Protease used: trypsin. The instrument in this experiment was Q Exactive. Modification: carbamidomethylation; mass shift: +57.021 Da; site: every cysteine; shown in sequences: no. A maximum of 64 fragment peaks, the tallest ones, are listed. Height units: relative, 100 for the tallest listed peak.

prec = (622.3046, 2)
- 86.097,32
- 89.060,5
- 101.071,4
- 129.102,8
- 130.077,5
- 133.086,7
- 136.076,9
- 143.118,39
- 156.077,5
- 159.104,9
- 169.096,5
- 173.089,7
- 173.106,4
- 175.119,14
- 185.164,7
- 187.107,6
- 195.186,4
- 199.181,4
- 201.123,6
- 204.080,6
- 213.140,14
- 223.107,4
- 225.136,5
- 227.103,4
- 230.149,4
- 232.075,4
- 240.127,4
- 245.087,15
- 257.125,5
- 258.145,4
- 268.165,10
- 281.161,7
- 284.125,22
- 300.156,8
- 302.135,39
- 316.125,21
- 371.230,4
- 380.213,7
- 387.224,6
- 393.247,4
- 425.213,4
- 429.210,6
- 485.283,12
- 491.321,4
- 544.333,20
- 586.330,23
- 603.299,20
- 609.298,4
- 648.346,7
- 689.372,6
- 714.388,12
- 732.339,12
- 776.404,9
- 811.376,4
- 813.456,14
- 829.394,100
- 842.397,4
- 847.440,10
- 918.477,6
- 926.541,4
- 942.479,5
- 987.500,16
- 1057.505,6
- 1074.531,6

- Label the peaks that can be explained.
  {"86.097": "Imm-L/I", "169.096": "b2-H2O", "175.119": "y1", "187.107": "b2", "284.125": "b3-H2O", "302.135": "b3", "603.299": "y5", "732.339": "y6", "811.376": "y7-H2O", "829.394": "y7", "942.479": "y8", "1057.505": "y9"}

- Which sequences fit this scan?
  VSDLPEGANWR
Estimated probability: 0.99

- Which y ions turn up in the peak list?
  y1, y5, y6, y7, y8 and y9.

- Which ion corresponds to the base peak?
  What appears at m/z 829.394 is y7, namely the last 7 residues (PEGANWR), charge 1+.